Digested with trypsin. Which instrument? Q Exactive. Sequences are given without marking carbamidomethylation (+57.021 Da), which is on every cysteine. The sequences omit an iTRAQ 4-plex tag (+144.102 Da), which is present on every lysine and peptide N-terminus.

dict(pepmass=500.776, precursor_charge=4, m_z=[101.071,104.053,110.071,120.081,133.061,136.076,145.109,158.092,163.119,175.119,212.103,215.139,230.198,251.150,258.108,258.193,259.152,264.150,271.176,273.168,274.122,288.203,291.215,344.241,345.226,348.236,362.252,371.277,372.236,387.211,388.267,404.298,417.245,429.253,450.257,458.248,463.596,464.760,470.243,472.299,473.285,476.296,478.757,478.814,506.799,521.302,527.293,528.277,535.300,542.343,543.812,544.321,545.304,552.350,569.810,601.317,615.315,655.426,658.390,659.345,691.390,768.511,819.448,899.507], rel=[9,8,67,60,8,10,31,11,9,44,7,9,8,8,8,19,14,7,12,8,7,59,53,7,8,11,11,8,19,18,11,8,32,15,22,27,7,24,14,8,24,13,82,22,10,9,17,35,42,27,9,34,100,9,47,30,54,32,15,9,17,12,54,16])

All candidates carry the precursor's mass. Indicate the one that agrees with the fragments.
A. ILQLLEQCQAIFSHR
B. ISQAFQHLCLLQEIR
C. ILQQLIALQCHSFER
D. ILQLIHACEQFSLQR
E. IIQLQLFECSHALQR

Choice B (ISQAFQHLCLLQEIR).

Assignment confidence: 0.99
Fragment annotation: 101.07 -> imm Q | 110.07 -> imm H | 120.08 -> imm F | 145.11 -> cleaved tag | 158.09 -> y1-NH3 | 175.12 -> y1 | 230.20 -> a1 | 251.15 -> internal-HL | 258.11 -> internal-QE | 258.19 -> b1 | 264.15 -> y4-H2O 2+ | 271.18 -> y2-NH3 | 274.12 -> internal-LC | 288.20 -> y2 | 345.23 -> b2 | 417.25 -> y3 | 470.24 -> b7-NH3 2+ | 473.29 -> b3 | 478.76 -> b7 2+ | 527.29 -> b4-NH3 | 528.28 -> y4-NH3 | 535.30 -> b8 2+ | 544.32 -> b4 | 545.30 -> y4 | 615.32 -> b9 2+ | 658.39 -> y5 | 691.39 -> b5 | 819.45 -> b6